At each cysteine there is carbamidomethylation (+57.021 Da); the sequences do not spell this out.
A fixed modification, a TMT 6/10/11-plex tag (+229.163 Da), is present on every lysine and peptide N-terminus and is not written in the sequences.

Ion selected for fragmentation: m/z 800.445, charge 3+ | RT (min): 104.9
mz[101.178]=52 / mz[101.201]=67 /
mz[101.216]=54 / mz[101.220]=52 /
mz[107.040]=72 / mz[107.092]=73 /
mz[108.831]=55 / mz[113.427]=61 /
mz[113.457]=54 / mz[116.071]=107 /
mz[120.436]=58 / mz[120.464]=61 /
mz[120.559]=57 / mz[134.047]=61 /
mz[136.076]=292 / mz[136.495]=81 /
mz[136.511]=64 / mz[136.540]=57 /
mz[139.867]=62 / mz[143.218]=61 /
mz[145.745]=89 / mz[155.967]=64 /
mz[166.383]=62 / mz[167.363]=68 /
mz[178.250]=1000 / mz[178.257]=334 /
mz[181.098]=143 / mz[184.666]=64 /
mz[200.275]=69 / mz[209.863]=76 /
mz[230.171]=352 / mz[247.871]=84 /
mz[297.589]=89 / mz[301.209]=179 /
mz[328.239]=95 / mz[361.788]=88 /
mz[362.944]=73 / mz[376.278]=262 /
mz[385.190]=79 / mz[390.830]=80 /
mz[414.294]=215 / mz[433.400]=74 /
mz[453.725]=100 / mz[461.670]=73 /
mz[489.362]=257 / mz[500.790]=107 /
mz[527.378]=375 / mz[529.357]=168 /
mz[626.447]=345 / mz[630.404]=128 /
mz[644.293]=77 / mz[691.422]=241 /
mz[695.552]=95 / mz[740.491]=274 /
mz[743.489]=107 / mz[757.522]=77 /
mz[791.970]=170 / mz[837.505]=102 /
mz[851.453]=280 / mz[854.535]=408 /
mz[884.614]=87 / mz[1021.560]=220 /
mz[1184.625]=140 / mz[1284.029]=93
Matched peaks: immonium Y at 136.076, whole tag at 230.171, b1 at 301.209, y1 at 376.278, b2 at 414.294, y2 at 489.362, b3 at 527.378, b4 at 626.447, y4 at 691.422, b5 at 740.491, b6-NH3 at 837.505, y5 at 851.453, b6 at 854.535, y7 at 1021.560, y8 at 1184.625
Ranking: {"AILVNNPTYYGICSDLK": 0.99}
Molecular formula: C103[13C]8H177N23[15N]2O31S; Explained intensity: 43%; Bonds covered: 12 of 16; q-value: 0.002; Order taken from the database: P7-Y9, G11-I12, S14-D15

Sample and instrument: Species: Desulfitobacterium hafniense DCB-2. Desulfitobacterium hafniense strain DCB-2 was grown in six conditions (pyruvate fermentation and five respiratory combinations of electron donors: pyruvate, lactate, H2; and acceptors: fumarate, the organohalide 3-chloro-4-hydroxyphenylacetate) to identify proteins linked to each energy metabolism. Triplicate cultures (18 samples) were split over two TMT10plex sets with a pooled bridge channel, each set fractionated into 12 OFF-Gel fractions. Sample details: strain: DCB-2; material: cells; extract: OFF-Gel peptide fraction; fraction: 05. Protein digestion was performed with trypsin. Acquired on Orbitrap Fusion Lumos with HCD.